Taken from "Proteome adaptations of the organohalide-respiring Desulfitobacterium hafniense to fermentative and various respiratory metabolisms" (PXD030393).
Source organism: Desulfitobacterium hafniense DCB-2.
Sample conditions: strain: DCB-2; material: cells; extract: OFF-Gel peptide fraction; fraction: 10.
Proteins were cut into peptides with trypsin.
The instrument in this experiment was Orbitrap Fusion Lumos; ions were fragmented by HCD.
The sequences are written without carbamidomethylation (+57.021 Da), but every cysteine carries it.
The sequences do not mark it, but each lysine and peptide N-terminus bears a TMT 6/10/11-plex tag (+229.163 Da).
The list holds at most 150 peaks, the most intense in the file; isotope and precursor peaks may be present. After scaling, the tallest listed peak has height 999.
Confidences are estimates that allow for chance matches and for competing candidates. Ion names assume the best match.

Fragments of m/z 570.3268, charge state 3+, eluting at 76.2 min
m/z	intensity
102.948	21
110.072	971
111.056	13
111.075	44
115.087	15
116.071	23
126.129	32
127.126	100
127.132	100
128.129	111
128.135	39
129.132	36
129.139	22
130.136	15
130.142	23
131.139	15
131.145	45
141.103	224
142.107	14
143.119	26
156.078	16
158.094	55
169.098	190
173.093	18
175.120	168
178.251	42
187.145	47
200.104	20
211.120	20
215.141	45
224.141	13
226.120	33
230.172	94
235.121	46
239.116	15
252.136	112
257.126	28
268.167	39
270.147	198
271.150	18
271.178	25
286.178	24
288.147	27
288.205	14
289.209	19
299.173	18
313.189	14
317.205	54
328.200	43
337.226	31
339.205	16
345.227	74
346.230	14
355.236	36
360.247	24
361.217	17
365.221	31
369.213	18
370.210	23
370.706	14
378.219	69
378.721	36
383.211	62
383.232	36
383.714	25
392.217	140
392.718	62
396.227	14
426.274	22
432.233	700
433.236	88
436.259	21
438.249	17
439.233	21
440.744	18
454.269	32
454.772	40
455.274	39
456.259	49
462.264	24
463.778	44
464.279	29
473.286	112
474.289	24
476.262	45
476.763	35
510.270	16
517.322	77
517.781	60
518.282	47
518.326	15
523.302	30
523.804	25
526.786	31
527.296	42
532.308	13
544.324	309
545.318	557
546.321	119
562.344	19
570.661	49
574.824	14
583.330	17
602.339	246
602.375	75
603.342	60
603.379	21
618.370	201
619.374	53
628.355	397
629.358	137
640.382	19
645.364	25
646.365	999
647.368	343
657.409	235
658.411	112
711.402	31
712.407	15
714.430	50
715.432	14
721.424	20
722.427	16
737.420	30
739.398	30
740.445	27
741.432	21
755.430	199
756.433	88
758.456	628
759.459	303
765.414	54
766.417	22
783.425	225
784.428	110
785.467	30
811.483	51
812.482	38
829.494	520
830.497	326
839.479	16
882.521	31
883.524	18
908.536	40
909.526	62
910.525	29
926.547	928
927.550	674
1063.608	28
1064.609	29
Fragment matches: y1 = 175.120; y2 = 288.205; y3 = 345.227; y4 = 473.286; y5 = 544.324; y6 = 657.409; y7 = 758.456; y8 = 829.494; y9 = 926.547; y9(2+) = 463.778; y10 = 1063.608; y10(2+) = 532.308; b1 = 317.205; b2 = 432.233; b3 = 545.318; b4 = 646.365; b5 = 783.425; b5(2+) = 392.217; b6(2+) = 440.744; b7(2+) = 476.262; b8(2+) = 526.786; b9(2+) = 583.330; y1-NH3 = 158.094; y2-NH3 = 271.178; y3-NH3 = 328.200; y4-H2O = 455.274; y4-NH3 = 456.259; y6-NH3 = 640.382; y7-H2O = 740.445; y7-NH3 = 741.432; y8-H2O = 811.483; y9-H2O = 908.536; y9-NH3 = 909.526; y9-H2O(2+) = 454.772; y10-H2O(2+) = 523.302; b4-H2O = 628.355; b5-H2O = 765.414; b5-H2O(2+) = 383.211; b8-H2O(2+) = 517.781; a1 = 289.209; a3 = 517.322; a4 = 618.370; a5 = 755.430; internal PA-CO = 141.103; internal PA = 169.098; internal AT = 173.093; internal LT-CO = 187.145; internal AQ = 200.104; internal TH-CO = 211.120; internal LT = 215.141; internal HP = 235.121; internal TH = 239.116; internal PAT-H2O = 252.136; internal AQG = 257.126; internal ATL-H2O = 268.167; internal PAT = 270.147; internal ATL = 286.178; internal QGL = 299.173; internal LAQ = 313.189; internal LAQG = 370.210; internal PATL = 383.232; internal PATLA = 454.269; imm H = 110.072; cleaved tag = 230.172; tag reporter = 126.129; tag reporter = 127.126; tag reporter = 127.132; tag reporter = 128.129; tag reporter = 128.135; tag reporter = 129.132; tag reporter = 129.139; tag reporter = 130.136; tag reporter = 130.142; tag reporter = 131.139; tag reporter = 131.145; imm H+i = 111.075; internal PA-CO+i = 142.107; internal PAT+i = 271.150; y3+i = 346.230; b5-H2O(2+)+i = 383.714; b5(2+)+i = 392.718; b2+i = 433.236; y9(2+)+i = 464.279; y4+i = 474.289; b7(2+)+i = 476.763; b8-H2O(2+)+i = 518.282; a3+i = 518.326; y10-H2O(2+)+i = 523.804; b3+i = 546.321; a4+i = 619.374; b4-H2O+i = 629.358; b4+i = 647.368; y6+i = 658.411; a5+i = 756.433; y7+i = 759.459; b5-H2O+i = 766.417; b5+i = 784.428; y8-H2O+i = 812.482; y8+i = 830.497; y9-NH3+i = 910.525; y9+i = 927.550; y10+i = 1064.609
Putative peptide: SDLTHPATLAQGLR
Probability: 0.99
Modified residues: only the fixed ones
Share of listed intensity explained: 90%
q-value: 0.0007
Protein match: Extracellular ligand-binding receptor (Dhaf_0110, B8FZ96)
Protein's organism: Desulfitobacterium hafniense